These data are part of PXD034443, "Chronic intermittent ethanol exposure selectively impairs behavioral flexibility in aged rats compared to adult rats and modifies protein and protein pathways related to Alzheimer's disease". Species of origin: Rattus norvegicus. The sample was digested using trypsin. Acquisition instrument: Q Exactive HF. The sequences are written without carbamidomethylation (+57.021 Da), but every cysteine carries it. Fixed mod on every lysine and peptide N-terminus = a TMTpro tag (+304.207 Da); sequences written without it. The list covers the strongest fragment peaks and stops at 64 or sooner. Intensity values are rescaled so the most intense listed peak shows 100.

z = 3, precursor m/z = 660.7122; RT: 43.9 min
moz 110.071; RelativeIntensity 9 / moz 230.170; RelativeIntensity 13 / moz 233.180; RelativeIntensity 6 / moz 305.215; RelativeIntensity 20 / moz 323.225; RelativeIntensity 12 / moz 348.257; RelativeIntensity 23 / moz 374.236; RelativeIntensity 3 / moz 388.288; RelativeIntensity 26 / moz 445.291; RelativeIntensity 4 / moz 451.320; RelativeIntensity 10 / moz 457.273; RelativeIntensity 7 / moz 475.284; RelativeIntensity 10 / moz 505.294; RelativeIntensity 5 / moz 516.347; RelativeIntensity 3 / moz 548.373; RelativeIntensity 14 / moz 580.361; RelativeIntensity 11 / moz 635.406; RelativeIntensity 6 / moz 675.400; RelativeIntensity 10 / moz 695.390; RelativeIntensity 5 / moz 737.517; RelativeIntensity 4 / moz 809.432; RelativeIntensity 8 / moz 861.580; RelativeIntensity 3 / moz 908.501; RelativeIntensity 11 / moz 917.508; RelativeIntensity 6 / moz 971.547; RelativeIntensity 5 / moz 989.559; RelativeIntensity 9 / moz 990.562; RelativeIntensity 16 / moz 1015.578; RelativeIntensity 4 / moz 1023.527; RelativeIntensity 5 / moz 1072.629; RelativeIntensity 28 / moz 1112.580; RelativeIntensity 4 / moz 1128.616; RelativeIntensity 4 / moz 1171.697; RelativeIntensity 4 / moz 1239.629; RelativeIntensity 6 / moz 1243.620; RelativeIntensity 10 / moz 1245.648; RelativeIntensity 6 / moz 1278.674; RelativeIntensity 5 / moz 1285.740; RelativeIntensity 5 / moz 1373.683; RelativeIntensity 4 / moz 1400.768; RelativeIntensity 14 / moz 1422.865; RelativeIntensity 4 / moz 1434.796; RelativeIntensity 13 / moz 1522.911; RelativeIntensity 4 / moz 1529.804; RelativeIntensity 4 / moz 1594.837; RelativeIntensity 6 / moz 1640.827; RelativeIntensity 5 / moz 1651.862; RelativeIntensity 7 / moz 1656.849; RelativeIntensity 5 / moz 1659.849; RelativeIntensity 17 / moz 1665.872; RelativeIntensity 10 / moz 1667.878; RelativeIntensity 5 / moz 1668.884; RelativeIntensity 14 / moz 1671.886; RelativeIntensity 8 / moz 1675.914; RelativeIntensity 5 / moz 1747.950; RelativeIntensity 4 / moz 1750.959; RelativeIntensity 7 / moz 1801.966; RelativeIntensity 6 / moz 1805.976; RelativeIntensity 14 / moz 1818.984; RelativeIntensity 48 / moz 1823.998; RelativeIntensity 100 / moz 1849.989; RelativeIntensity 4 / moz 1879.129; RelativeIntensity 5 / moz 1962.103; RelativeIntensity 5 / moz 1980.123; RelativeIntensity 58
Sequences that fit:
  KGYN[Deamidated]VNDEK | 99%
PTMs: deamidation on N4; Molecular formula: C69[13C]21H145N15[15N]6O27; Monoisotopic mass: 1979.1145 Da; Bonds covered: 7 of 8; Order not shown by the fragments: G2-Y3
Assignments: whole tag 305.215, y1 451.320, y2 580.361, y3 695.390, b1 737.517, y4 809.432, y5 908.501, precursor^2 990.562, y6 1023.527, b4 1072.629, b5 1171.697, y8 1243.620, b6 1285.740, b7 1400.768, b8 1529.804, precursor 1980.123